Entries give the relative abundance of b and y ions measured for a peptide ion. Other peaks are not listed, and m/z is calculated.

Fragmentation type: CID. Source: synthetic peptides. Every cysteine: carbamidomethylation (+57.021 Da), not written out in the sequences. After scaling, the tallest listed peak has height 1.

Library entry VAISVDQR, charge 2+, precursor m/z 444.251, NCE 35
171.113=0.29 b_2
175.119=0.11 y_1
284.197=0.25 b_3
303.178=0.24 y_2
359.198=1.00 y_6^2+
371.229=0.13 b_4
394.717=0.04 y_7^2+
418.204=0.40 y_3
470.297=0.09 b_5
517.273=0.25 y_4
585.324=0.13 b_6
604.305=1.00 y_5
713.383=0.05 b_7
717.389=0.70 y_6
788.426=0.06 y_7

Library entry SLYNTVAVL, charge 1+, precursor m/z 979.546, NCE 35
478.230=0.02 b_4
579.277=0.03 b_5
616.366=0.02 y_6
678.346=0.22 b_6
749.383=0.22 b_7
779.430=0.02 y_7
848.451=1.00 b_8

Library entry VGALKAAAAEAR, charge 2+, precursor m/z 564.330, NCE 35
175.119=0.01 y_1
228.134=0.17 b_3
246.156=0.26 y_2
270.679=0.01 b_6^2+
341.218=0.10 b_4
375.199=0.03 y_3
394.225=0.09 y_8^2+
441.756=0.03 b_10^2+
446.236=0.10 y_4
450.767=0.12 y_9^2+
469.313=0.07 b_5
477.274=0.05 b_11^2+
486.285=0.10 y_10^2+
514.796=0.19 y_11^2+
517.273=0.18 y_5
540.350=0.18 b_6
588.310=0.43 y_6
611.388=0.08 b_7
659.347=1.00 y_7
682.425=0.07 b_8
753.462=0.04 b_9
787.442=0.41 y_8
882.504=0.22 b_10
900.526=0.04 y_9
953.541=0.02 b_11

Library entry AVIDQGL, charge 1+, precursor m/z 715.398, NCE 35
284.197=0.09 b_3
317.182=0.15 y_3
399.224=0.14 b_4
432.209=0.38 y_4
527.282=1.00 b_5
545.293=0.60 y_5
584.304=0.60 b_6
644.361=0.02 y_6

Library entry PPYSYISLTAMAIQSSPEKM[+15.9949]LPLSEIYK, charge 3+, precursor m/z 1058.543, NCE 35
310.176=0.08 y_2
423.260=0.15 y_3
445.208=0.15 b_4
608.271=0.15 b_5
619.347=0.08 y_10^2+
639.335=0.23 y_5
721.356=0.54 b_6
732.394=0.23 y_12^2+
775.910=0.15 y_13^2+
808.388=0.15 b_7
819.426=0.15 y_14^2+
849.472=0.62 y_7
883.456=0.15 y_15^2+
921.472=0.31 b_8
939.998=0.15 y_16^2+
962.556=0.31 y_8
975.516=0.23 y_17^2+
1022.519=0.38 b_9
1033.019=0.23 b_19^2+
1041.036=0.46 y_18^2+
1076.555=0.31 y_19^2+
1093.556=0.38 b_10
1106.537=0.38 b_20^2+
1109.591=0.15 y_9
1127.079=0.23 y_20^2+
1163.079=0.38 b_21^2+
1183.621=0.31 y_21^2+
1224.597=0.15 b_11
1227.137=1.00 y_22^2+
1237.686=0.15 y_10
1268.147=0.15 b_23^2+
1283.679=0.62 y_23^2+
1295.634=0.38 b_12
1311.663=0.23 b_24^2+
1365.211=0.15 y_24^2+
1366.729=0.15 y_11
1376.185=0.08 b_25^2+
1408.718=0.69 b_13
1432.727=0.15 b_26^2+
1463.781=0.38 y_12
1490.258=0.23 y_26^2+
1536.777=0.08 b_14
1538.785=0.23 y_27^2+
1550.813=0.15 y_13
1637.845=0.15 y_14
1710.841=0.08 b_16

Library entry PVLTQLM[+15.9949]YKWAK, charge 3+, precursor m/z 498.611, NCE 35
197.128=0.08 b_2
310.213=0.02 b_3
404.229=0.02 y_3
478.257=0.04 y_7^2+
539.319=0.02 b_5
542.286=0.03 y_8^2+
592.810=0.15 y_9^2+
649.352=1.00 y_10^2+
652.403=0.01 b_6
674.360=0.01 b_11^2+
695.388=0.02 y_5
698.886=0.18 y_11^2+
842.423=0.01 y_6

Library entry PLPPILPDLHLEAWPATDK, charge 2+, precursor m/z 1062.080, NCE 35
531.277=0.03 y_5
631.418=0.03 b_6
957.012=1.00 y_17^2+
989.028=0.02 b_18^2+
1013.554=0.01 y_18^2+
1030.520=0.01 y_9
1280.663=0.02 y_11
1492.743=0.07 y_13
1592.884=0.03 b_14
1605.827=0.01 y_14

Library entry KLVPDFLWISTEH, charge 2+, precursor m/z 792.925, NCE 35
242.186=0.01 b_2
341.255=0.18 b_3
386.167=0.02 y_3
473.199=0.12 y_4
553.334=0.07 b_5
574.275=0.02 y_9^2+
586.283=0.08 y_5
622.801=0.08 y_10^2+
650.869=0.02 b_11^2+
672.335=0.13 y_11^2+
700.403=0.04 b_6
715.390=0.04 b_12^2+
728.877=0.01 y_12^2+
772.362=0.15 y_6
813.487=0.08 b_7
885.446=0.06 y_7
999.566=0.07 b_8
1032.515=0.11 y_8
1112.650=0.16 b_9
1147.542=0.02 y_9
1199.682=0.04 b_10
1244.595=1.00 y_10
1300.730=0.02 b_11
1343.663=0.12 y_11
1429.773=0.10 b_12
1456.747=0.06 y_12

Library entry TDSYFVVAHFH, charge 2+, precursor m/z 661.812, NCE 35
217.082=0.06 b_2
303.145=0.14 y_2
304.114=0.08 b_3
305.658=0.02 y_5^2+
428.727=0.04 y_7^2+
440.204=0.26 y_3
467.177=0.05 b_4
510.743=0.10 b_9^2+
511.241=0.55 y_4
553.775=1.00 y_9^2+
584.277=0.03 b_10^2+
610.310=0.84 y_5
611.288=0.29 y_10^2+
614.246=0.18 b_5
709.378=0.62 y_6
713.314=0.17 b_6
812.383=0.12 b_7
856.446=0.72 y_7
883.420=0.06 b_8
1019.510=0.13 y_8
1020.479=0.19 b_9
1106.542=0.13 y_9
1167.547=0.15 b_10

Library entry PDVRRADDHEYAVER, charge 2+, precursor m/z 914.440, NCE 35
624.358=0.02 b_5
637.330=0.08 y_5
695.395=0.03 b_6
713.329=0.07 b_12^2+
808.400=1.00 y_13^2+
810.422=0.33 b_7
827.384=0.16 b_14^2+
865.914=0.03 y_14^2+
903.432=0.22 y_7
925.449=0.17 b_8
1018.459=0.57 y_8
1133.486=0.02 y_9
1191.550=0.02 b_10
1204.523=0.02 y_10
1653.762=0.09 b_14

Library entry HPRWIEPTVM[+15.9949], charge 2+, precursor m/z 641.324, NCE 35
235.119=0.14 b_2
265.122=0.09 y_2
366.169=0.02 y_3
391.220=0.03 b_3
410.217=0.02 b_6^2+
458.743=0.05 b_7^2+
463.222=0.48 y_4
509.267=0.16 b_8^2+
558.801=1.00 b_9^2+
572.795=0.24 y_9^2+
577.299=0.07 b_4
592.265=0.07 y_5
690.383=0.17 b_5
819.426=0.59 b_6
891.428=0.07 y_7
916.479=0.03 b_7
1017.526=0.05 b_8
1047.529=0.16 y_8
1116.595=0.22 b_9
1144.582=0.16 y_9

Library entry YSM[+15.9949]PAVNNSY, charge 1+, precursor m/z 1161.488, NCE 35
398.138=0.03 b_3
497.199=0.03 y_4
566.228=0.11 b_5
596.267=0.04 y_5
665.296=0.21 b_6
764.357=1.00 y_7
779.339=0.08 b_7
893.382=0.12 b_8
911.393=0.17 y_8
980.414=0.14 b_9
998.425=0.03 y_9